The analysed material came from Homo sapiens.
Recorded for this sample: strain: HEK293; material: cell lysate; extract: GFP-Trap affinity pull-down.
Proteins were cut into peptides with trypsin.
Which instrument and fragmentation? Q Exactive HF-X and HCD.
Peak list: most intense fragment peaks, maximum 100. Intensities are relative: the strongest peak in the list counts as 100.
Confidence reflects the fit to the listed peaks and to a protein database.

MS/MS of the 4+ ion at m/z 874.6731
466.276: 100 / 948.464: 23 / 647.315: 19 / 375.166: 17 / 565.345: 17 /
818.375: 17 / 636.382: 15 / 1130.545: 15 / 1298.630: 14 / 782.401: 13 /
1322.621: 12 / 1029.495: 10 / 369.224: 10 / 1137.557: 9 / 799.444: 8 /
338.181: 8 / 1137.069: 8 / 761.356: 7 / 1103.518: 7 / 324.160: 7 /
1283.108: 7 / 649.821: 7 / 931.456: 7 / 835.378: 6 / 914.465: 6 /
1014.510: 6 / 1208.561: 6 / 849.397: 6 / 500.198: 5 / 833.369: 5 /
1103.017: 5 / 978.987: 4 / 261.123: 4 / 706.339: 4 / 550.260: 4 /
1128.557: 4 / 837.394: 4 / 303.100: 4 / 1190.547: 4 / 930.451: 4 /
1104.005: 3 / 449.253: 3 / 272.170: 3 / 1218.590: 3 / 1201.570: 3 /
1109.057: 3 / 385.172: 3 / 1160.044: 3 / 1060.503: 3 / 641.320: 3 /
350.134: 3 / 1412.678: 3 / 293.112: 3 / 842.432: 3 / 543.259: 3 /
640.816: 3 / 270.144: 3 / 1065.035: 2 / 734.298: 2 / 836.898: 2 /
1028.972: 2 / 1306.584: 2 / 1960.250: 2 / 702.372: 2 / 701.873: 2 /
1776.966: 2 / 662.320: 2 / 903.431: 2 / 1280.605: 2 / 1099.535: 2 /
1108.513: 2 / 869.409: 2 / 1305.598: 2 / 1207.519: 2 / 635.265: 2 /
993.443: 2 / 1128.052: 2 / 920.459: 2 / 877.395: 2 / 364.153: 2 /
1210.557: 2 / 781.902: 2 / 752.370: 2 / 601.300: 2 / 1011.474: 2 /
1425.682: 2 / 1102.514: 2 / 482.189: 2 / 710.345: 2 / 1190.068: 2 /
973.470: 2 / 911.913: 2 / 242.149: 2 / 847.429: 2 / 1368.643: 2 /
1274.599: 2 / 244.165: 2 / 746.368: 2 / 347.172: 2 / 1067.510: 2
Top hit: KLVTDQNISENWRVDSAATSGYEIGNPPDYR
ID confidence: 0.99
Modified residues: none
Molecular formula: C151H231N43O53
Theoretical neutral mass: 3494.6702 Da
Precursor mass error: -2.0 ppm
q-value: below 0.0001
Taxon: Homo sapiens
Residues whose order the peaks leave open: K1-V14, S16-A17, P28-D29, Y30-R31
Assigned peaks:
324.160 y5(2+)
338.181 y2
350.134 internal-GYE
550.260 y4
647.315 y5
706.339 b12-NH3(2+)
710.345 b19(3+)
761.356 y6
782.401 b7-NH3
818.375 y7
842.432 b14(2+)
849.397 y16(2+)
931.456 y8
978.987 b17(2+)
1014.510 b18(2+)
1060.503 y9
1065.035 b19(2+)
1099.535 b20-H2O(2+)
1128.052 b21-H2O(2+)
1128.557 b21-NH3(2+)
1137.069 b21(2+)
1218.590 b22(2+)
1274.599 b23-NH3(2+)
1280.605 y11
1283.108 b23(2+)